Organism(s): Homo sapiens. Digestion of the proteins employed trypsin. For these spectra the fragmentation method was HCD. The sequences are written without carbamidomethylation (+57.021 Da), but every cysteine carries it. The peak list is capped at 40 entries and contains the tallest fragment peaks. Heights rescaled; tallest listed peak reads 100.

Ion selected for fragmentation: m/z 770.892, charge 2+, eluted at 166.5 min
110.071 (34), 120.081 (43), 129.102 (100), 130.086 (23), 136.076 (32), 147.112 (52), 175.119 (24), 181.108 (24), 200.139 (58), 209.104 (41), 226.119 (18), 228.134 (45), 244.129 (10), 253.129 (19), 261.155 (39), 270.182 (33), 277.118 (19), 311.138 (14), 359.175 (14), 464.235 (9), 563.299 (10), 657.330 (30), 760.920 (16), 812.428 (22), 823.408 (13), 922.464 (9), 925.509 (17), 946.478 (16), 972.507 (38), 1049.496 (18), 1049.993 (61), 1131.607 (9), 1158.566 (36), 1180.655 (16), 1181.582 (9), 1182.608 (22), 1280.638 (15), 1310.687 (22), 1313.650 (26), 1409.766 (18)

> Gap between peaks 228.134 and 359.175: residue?
The gap is 131.041, which matches methionine (M), residue mass 131.040.

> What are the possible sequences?
NLMQEIHDSIVNK, 0.99

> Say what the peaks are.
y1 at 147.112; y2 at 261.155; y7 at 812.428; y8 at 925.509; y10 at 1182.608; y11 at 1313.650; y11^2 at 657.330; b2 at 228.134; b3 at 359.175; b11 at 1280.638; y1-18 at 129.102; y1-17 at 130.086; y2-17 at 244.129; a2 at 200.139; imm. H at 110.071